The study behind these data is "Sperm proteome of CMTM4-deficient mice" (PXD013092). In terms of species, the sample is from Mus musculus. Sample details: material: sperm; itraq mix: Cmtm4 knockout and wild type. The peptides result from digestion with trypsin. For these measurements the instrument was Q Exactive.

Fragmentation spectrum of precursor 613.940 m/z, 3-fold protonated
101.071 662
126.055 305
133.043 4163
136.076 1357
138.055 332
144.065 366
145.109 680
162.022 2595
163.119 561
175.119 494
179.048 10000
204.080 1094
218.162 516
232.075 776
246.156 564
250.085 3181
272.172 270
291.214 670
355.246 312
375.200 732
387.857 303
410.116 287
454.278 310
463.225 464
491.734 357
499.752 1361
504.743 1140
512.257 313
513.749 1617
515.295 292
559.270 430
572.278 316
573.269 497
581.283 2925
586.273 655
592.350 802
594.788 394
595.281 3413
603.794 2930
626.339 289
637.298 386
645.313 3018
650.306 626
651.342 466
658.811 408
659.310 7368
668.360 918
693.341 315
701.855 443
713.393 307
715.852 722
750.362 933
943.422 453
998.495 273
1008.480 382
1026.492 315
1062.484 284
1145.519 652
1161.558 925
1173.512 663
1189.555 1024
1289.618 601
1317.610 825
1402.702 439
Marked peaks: immonium Q 101.071; immonium C(cam) 133.043; immonium Y 136.076; cleaved tag 145.109; y1+ 179.048; a1+ 218.162; y2-H2O+ 232.075; b1+ 246.156; y2+ 250.085; b2+ 375.200; y3+ 410.116; b6++ 463.225; b7-H2O++ 504.743; b3+ 512.257; b7++ 513.749; b8-H2O++ 586.273; b8++ 595.281; b9-H2O++ 650.306; b9++ 659.310; b4+ 668.360; b10++ 715.852; a7+ 998.495; b7-H2O+ 1008.480; b7+ 1026.492; a8+ 1161.558; b8+ 1189.555; a9+ 1289.618; b9+ 1317.610
Likeliest peptide: (itraq4)-TEHRPC(cam)TYQLC(cam)AC(cam)
How sure: firm
Lower-ranked matches: -
PTMs: an iTRAQ 4-plex tag on the N-terminus, carbamidomethylation on C6, carbamidomethylation on C11 and carbamidomethylation on C13
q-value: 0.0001
From protein: Protein MENT (Ment, Q569E4)
Residues: 252-264
Organism: Mus musculus
Precursor neutral mass: 1838.798 Da
Peptide ends: one end was not made by the enzyme
Stretches of unproven order: P5-C6